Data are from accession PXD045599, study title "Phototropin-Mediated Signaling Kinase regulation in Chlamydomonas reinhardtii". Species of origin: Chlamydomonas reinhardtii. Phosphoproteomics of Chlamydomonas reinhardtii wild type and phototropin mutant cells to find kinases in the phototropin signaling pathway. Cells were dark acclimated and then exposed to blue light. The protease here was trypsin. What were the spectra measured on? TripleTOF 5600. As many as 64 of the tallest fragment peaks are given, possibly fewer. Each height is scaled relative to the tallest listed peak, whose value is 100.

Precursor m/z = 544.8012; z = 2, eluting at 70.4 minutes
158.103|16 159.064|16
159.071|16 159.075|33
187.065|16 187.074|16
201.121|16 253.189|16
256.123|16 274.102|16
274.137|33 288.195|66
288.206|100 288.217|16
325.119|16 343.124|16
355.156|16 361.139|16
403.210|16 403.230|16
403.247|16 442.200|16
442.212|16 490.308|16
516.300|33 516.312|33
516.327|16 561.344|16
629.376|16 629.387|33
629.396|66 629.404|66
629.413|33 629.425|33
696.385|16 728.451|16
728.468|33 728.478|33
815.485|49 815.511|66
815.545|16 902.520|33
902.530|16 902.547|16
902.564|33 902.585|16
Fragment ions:
- y2, 288.21
- y5, 629.40
- y7, 815.51
- a2, 159.08
- y4, 516.31
- y6, 728.47
- b2, 187.07
- b3, 274.10
- b4-H2O, 343.12
- b4, 361.14
- y3, 403.23
- b5-H2O, 442.20
- y8, 902.53
Putative peptide: DASSVLIDIR (very strong, 99%)
Chemical formula: C46H81N13O17
Calculated mass: 1087.5873 Da
Mass error: +0.5 ppm
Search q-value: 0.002
Observed mass: 1087.588 Da
Order not shown by the fragments: D1-A2, I9-R10